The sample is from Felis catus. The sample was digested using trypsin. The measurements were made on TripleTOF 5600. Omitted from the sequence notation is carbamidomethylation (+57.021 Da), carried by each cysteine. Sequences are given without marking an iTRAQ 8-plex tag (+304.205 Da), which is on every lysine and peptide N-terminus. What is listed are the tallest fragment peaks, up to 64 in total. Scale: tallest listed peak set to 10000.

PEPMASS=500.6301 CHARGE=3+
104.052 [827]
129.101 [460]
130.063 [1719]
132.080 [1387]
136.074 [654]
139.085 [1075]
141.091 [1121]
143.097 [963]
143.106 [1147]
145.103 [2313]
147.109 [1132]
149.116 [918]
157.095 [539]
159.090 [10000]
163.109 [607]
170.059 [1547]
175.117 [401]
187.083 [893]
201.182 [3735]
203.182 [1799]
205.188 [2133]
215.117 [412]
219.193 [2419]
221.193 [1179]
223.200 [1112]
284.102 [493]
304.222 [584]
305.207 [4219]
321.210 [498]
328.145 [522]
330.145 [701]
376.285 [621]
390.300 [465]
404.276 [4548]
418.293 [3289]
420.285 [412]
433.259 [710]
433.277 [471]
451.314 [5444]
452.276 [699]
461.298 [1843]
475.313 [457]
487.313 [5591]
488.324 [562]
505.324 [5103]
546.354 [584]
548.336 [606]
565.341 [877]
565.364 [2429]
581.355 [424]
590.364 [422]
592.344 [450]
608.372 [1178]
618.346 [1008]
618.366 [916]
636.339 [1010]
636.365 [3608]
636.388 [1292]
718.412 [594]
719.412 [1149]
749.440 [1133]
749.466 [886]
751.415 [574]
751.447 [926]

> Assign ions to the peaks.
451.31,y1 +K
565.36,y2 +N
751.45,y3 +W
404.28,b1 +V
505.32,b2 +T
636.37,b3 +M
749.47,b4 +L
548.34,y2-NH3
487.31,b2-H2O
618.37,b3-H2O
376.29,a1
608.37,a3
104.05,imm(M)
159.09,imm(W)

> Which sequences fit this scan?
{"VTMLWNK": "99%"}

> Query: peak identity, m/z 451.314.
Assignment for m/z 451.314: y1, i.e. the last residue (K), charge 1+.

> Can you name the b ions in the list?
b1, b2, b3 and b4.

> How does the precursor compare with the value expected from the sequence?
From the calculated m/z, 500.6337, an error of -7.1 ppm follows.

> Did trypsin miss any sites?
It has none.